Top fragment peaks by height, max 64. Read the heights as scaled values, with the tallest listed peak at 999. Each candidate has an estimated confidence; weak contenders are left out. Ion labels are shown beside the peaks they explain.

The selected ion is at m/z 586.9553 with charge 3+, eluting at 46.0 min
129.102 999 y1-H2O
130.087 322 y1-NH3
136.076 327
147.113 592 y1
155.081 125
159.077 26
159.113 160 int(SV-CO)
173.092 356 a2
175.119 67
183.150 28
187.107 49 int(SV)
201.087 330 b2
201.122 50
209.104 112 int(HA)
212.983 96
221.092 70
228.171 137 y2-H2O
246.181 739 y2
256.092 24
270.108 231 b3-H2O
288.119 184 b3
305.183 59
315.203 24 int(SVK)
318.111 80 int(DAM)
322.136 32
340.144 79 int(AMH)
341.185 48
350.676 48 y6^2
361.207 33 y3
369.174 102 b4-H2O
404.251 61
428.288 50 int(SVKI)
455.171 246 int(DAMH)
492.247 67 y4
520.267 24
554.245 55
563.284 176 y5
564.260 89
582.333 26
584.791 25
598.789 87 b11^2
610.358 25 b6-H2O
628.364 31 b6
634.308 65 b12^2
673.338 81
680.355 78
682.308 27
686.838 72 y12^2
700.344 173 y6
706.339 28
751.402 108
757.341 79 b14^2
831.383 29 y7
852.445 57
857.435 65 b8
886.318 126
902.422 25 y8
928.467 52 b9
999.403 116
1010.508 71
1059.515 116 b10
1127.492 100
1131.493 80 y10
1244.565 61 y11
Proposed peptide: AESVKINDAMHAMDVK (confidence 99%)
Modified residues: none
Theoretical neutral mass: 1757.8440 Da
Mass error: +0.0 ppm
Explained intensity: 75%
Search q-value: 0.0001
Protein match: C1q domain-containing protein (DPMN_192709, A0A9D4BFD0)
Residues: 70-85
Neutral mass: 1757.844 Da
Residues whose order the peaks leave open: A1-E2, N7-D8

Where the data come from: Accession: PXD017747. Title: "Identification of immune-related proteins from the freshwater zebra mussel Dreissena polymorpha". Species sampled: Dreissena polymorpha. The digestion used trypsin. Measured on Q Exactive HF.